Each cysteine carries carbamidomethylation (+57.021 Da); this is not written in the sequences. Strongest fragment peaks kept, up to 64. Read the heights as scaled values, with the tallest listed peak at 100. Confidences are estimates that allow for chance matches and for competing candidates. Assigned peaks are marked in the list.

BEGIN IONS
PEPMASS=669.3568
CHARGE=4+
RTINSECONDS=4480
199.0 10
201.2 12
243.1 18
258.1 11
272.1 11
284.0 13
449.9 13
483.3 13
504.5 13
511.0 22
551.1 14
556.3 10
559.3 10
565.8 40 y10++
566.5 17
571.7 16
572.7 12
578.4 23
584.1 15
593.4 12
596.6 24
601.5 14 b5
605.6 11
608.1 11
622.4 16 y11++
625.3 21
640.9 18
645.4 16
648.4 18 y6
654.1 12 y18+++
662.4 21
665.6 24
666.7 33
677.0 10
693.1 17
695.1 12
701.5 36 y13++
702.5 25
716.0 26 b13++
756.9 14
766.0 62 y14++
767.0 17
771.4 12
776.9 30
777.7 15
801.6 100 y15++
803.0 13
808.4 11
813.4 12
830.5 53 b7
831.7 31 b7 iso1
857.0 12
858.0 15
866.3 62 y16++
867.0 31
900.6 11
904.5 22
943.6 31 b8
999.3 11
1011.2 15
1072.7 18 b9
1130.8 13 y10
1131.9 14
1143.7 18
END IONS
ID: KPYVLNDLEAEASLPEKKGN(+0.98)TLSR at M+1 (confidence 90%)
Elemental formula: C117H193N31O40; Share of listed intensity explained: 41%; Organism: Homo sapiens; Measured neutral mass: 2673.398 Da (M+1 peak); Order not shown by the fragments: K1-L5, A12-S13, P15-K18, G19-R24

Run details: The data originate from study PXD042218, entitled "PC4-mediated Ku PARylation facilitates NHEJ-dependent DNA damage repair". Source species: Homo sapiens. Sample conditions: strain: Huh7; material: cell lysate; treatment: immunoprecipitation with anti-PC4 antibody; extract: anti-PC4 immunoprecipitate. The proteins underwent trypsin digestion. MS instrument: Orbitrap Fusion | fragmentation: HCD. Fragment masses are of low resolution, good to about 0.5 m/z.